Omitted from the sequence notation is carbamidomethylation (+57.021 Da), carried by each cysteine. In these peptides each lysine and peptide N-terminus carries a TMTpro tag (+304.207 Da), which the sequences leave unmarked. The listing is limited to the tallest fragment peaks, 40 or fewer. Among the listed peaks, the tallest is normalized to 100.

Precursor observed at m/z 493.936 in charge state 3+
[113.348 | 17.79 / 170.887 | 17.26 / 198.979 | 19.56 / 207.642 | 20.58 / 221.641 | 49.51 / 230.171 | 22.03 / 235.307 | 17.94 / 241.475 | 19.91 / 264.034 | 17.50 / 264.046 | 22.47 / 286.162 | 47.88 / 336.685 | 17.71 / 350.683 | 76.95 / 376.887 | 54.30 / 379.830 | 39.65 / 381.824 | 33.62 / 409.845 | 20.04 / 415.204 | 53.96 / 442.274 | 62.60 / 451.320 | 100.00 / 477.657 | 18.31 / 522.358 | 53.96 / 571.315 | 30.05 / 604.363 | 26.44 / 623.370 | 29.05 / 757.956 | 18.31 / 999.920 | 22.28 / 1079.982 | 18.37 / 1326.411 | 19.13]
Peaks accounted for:
- 221.641: b(1)^2
- 286.162: b(2)^2
- 350.683: b(3)^2
- 415.204: b(4)^2
- 442.274: b(1)
- 451.320: y(1)
- 522.358: y(2)
- 571.315: b(2)
Best hit: HEEEEAK [confident]
Modifications: only the fixed ones; Elemental formula: C51[13C]14H104N12[15N]4O22; Theoretical neutral mass: 1478.7862 Da; Share of listed intensity explained: 49%; Backbone bonds with an ion: 6 of 6; Protein match: Proteasome subunit alpha type-4 (Psma4, P21670); Location: 240-246; Neutral mass: 1478.786 Da

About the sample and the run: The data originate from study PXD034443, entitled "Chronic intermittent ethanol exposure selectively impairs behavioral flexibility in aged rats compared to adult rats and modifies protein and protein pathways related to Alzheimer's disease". Taxon: Rattus norvegicus. Sample details: material: hippocampus; time: young adult (8 weeks old at start); tmt mix: ethanol gavage and water gavage rats; fraction: 6. The digesting enzyme was trypsin. Mass spectrometer: Q Exactive HF.